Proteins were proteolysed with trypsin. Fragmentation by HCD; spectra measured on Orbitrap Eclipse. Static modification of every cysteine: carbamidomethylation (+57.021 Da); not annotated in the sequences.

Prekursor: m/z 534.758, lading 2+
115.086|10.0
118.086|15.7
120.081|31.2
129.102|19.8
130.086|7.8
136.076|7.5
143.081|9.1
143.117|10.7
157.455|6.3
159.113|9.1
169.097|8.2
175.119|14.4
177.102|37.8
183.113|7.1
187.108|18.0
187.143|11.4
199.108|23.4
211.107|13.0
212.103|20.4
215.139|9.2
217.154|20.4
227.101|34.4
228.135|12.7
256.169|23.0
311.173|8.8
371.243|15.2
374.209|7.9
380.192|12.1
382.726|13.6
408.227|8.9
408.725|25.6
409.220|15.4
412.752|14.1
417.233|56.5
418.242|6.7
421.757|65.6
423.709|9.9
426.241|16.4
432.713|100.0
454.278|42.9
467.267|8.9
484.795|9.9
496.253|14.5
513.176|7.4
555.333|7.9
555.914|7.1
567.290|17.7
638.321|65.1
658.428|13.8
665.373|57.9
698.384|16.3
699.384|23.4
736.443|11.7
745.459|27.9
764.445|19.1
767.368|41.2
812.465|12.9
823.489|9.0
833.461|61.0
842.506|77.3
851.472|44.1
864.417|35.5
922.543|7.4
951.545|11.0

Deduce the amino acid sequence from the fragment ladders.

The precursor's neutral mass is 1067.501 Da, given m/z 534.758 and charge 2+.

In the y series, reading runs from the C-terminus and begins at water plus a proton (19.018):
y1 175.119: +156.101 = R
y3 409.220: +234.101 = a gap that may be A + Y, or F + S, or H + P (this step gives no order)
y4 496.253: +87.033 = S
y5 567.290: +71.037 = A
y6 638.321: +71.031 = A
y7 767.368: +129.047 = E
y8 864.417: +97.049 = P
The last y ion falls 204.09 short of MH+, which corresponds to a gap that may be F + G (this step gives no order)

Together the steps give [204.09 Da]PEAAS[234.101 Da]R, with each open stretch written as its mass.

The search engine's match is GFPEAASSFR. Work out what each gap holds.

GF weighs 204.090, for the gap of 204.09.
SF weighs 234.100, for the gap of 234.101.
The whole peptide comes to 1067.504 Da, against 1067.501 measured.

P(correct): 99%
Peak identities:
  432.713 y8(2+)
  638.321 y6
  767.368 y7
  177.102 a2
  864.417 y8
  120.081 imm F
  567.290 y5
  409.220 y3
  496.253 y4
  175.119 y1
  423.709 y8-H2O(2+)